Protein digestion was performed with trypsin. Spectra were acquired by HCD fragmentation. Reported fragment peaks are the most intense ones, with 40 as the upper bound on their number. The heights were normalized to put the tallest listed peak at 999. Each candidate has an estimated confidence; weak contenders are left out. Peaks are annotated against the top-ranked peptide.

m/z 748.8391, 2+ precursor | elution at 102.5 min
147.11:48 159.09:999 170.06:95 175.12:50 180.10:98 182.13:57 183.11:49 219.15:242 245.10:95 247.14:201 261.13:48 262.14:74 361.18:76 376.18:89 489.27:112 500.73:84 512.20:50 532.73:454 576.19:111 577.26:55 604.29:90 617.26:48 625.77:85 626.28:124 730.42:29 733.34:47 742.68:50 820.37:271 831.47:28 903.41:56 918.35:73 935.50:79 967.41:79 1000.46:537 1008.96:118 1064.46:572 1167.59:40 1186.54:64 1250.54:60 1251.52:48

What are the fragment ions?
y1 (147.11); imm. W (159.09); a2 (219.15); internal PM[Oxidation] (245.10); b2 (247.14); y2 (262.14); y3 (376.18); y4 (489.27); y9-CH4SO²⁺ (500.73); y9²⁺ (532.73); internal PM[Oxidation]SED (576.19); y5 (604.29); y10-NH3²⁺ (617.26); y10²⁺ (625.77); y10²⁺+i (626.28); y6 (733.34); y7 (820.37); y8-CH4SO (903.41); y8 (967.41); y9-CH4SO (1000.46); y9 (1064.46); y10-CH4SO (1186.54); y10 (1250.54)

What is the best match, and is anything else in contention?
#1 VFWPM[Oxidation]SEDINDK (confidence 99%)

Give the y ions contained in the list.
y1, y2, y3, y4, y5, y6, y7, y8, y9 and y10.

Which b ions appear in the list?
b2.